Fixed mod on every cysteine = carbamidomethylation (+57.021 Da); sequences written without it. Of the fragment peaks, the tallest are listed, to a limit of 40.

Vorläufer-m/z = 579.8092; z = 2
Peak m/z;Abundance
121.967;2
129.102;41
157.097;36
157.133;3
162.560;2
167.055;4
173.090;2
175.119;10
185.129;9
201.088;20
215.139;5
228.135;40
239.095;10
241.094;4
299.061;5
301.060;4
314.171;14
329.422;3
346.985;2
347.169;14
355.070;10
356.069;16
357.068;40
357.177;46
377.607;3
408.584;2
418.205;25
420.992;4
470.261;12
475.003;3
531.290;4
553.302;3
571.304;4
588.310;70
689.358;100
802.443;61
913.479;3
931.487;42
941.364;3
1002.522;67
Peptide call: (carb)-IAELTGIAGDR 85% or something unlisted 15%
PTMs: carbamylation on the N-terminus | Elemental formula: C48H83N15O18 | Monoisotopic mass: 1157.6041 Da
Fragment ions: 129.102 is a1, 157.097 is b1, 157.133 is IA-CO internal, 175.119 is y1, 185.129 is IA internal, 201.088 is AE internal, 215.139 is LT internal, 228.135 is b2, 314.171 is AEL internal, 347.169 is y3, 357.177 is b3, 418.205 is y4, 470.261 is b4, 531.290 is y5, 553.302 is b5-H2O, 571.304 is b5, 588.310 is y6, 689.358 is y7, 802.443 is y8, 913.479 is y9-H2O, 931.487 is y9, 1002.522 is y10

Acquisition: The study's record names Spodoptera frugiperda and Trichoplusia ni. Experimental condition: strain: High Five; material: cells; extract: tryptic peptides, high pH reversed-phase prefractionated; method: MaxQuant Andromeda peak list, HCD FTMS. Digestion was done with trypsin. Fragment peaks have been charge-reduced to 1+ wherever their charge could be determined.